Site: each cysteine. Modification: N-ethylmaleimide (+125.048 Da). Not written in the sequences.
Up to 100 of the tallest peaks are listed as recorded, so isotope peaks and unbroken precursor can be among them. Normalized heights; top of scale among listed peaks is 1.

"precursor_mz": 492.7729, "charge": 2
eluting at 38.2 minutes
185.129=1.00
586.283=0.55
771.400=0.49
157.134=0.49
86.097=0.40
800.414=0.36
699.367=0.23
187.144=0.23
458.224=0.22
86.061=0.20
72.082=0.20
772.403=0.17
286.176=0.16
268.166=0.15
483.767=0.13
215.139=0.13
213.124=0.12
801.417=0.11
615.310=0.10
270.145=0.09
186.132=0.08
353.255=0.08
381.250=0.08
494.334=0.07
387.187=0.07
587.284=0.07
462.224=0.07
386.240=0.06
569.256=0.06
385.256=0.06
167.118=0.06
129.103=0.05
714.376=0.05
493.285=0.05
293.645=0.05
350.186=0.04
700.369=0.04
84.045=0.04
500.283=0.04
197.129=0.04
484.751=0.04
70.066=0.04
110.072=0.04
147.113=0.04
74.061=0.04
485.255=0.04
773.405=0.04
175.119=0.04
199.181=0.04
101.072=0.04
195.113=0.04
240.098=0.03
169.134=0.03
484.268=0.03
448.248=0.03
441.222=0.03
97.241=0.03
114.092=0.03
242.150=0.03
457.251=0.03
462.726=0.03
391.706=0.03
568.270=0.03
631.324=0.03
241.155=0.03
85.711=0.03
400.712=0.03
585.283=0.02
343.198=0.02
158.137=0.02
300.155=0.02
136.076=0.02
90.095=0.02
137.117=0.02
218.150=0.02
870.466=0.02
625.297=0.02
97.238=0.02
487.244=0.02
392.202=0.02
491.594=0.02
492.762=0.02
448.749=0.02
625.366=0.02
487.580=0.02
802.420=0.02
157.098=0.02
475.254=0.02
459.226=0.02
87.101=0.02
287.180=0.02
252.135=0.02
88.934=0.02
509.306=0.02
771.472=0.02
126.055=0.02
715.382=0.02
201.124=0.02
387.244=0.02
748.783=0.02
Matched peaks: 300.155 [y2 +DR[Label:13C(6)15N(4)]], 387.187 [y3 +S], 458.224 [y4 +A], 586.283 [y5 +Q], 293.645 [y5²⁺], 699.367 [y6 +I], 350.186 [y6²⁺], 400.712 [y7²⁺ +T], 457.251 [y8²⁺ +L], 185.129 [b2 +AL], 286.176 [b3 +T], 800.414 [b8], 568.270 [y5-H2O], 569.256 [y5-NH3], 391.706 [y7-H2O²⁺], 448.248 [y8-H2O²⁺], 167.118 [b2-H2O], 268.166 [b3-H2O], 381.250 [b4-H2O], 509.306 [b5-H2O], 157.134 [a2], 483.767 [precursor-H2O²⁺], 187.144 [internal LT-CO], 197.129 [internal LT-H2O], 215.139 [internal LT], 242.150 [internal IQ], 343.198 [internal TIQ], 74.061 [T immonium], 84.045 [Q-NH3 immonium], 86.097 [L/I immonium], 101.072 [Q immonium], 87.101 [L/I immonium iso1], 158.137 [a2 iso1], 186.132 [b2 iso1], 287.180 [b3 iso1], 448.749 [y8-H2O²⁺ iso1], 459.226 [y4 iso1], 484.268 [precursor-H2O²⁺ iso1], 587.284 [y5 iso1], 700.369 [y6 iso1], 801.417 [b8 iso1], 802.420 [b8 iso2]
Hits:
1) ALTIQASDR[Label:13C(6)15N(4)], 99%
Molecular formula: C34[13C]6H71N9[15N]4O15
Calculated monoisotopic mass: 983.5275 Da
Mass error: +3.8 ppm
Share of listed intensity explained: 64%
Backbone bonds with an ion: 8 of 8
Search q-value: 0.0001
Precursor neutral mass: 983.531 Da
Residues whose order the peaks leave open: none

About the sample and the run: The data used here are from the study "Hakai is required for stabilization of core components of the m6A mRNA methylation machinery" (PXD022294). The sample derives from Drosophila melanogaster. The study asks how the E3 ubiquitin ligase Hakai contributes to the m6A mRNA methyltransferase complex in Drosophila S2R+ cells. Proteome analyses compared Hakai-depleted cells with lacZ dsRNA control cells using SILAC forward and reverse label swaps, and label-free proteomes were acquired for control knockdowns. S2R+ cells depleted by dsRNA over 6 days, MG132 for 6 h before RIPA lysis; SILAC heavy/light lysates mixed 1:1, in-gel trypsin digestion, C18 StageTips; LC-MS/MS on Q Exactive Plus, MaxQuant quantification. Sample details: strain: S2R+; material: cells; silac mix: Hakai knockdown (heavy) vs lacZ control knockdown (light), forward. The enzyme used for digestion was trypsin. Fragment spectra were generated by HCD and measured on Q Exactive Plus.